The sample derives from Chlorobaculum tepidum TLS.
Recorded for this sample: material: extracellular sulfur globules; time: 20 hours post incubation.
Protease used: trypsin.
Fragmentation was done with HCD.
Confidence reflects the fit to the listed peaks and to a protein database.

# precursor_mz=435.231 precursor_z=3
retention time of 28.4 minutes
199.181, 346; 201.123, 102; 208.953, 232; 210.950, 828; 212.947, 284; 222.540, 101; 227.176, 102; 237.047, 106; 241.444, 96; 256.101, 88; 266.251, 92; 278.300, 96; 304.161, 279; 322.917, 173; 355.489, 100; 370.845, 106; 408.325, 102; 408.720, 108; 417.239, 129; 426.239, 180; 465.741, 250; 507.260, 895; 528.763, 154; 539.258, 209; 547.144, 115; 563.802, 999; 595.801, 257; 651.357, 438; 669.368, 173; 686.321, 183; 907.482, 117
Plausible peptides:
1) ILM[+15.9949]NINREER (99%)
Modified residues: oxidation on M3
Formula: C53H94N18O18S
Monoisotopic mass: 1302.6714 Da
Bonds covered: 5 of 9
Protein: Iron compound ABC transporter, ATP-binding protein (CT0943, Q8KDV1)
Protein positions: 188-197
Neutral mass: 1302.671 Da
Residues the ladder does not order: I5-E8, E9-R10
Identified fragments: 304.16 y2; 408.72 y6^2+; 465.74 y7^2+; 539.26 y8^2+; 595.80 y9^2+; 227.18 b2; 686.32 y5-NH3; 507.26 y8-CH4SO^2+; 563.80 y9-CH4SO^2+; 199.18 a2